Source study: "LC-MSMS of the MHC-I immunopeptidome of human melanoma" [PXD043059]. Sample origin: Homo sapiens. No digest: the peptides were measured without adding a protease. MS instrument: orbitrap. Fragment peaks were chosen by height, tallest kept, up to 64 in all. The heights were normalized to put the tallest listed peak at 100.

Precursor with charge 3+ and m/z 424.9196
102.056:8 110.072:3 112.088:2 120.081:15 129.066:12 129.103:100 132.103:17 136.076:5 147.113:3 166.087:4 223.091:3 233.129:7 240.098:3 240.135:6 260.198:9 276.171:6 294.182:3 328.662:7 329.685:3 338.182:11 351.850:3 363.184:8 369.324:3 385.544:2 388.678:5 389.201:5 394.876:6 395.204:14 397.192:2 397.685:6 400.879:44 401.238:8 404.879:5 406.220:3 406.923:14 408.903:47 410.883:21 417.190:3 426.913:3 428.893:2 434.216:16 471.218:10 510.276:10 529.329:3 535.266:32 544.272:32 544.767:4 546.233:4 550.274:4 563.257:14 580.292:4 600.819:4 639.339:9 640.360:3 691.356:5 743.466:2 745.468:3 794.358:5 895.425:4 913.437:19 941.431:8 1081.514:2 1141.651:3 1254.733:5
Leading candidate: RLMKELNQKL, probability 90%
Modifications: none; Calculated monoisotopic mass: 1271.7384 Da; Error: -1.1 ppm; Matched intensity: 9%; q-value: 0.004; Residues the ladder does not order: R1-M3, L6-Q8
Ion assignments:
y1 132.103
y2 260.198
E immonium 102.056
b3 401.238
b5^2 329.685
b9 1141.651
b4 529.329
b5-H2O 640.360
R-NH3 immonium 112.088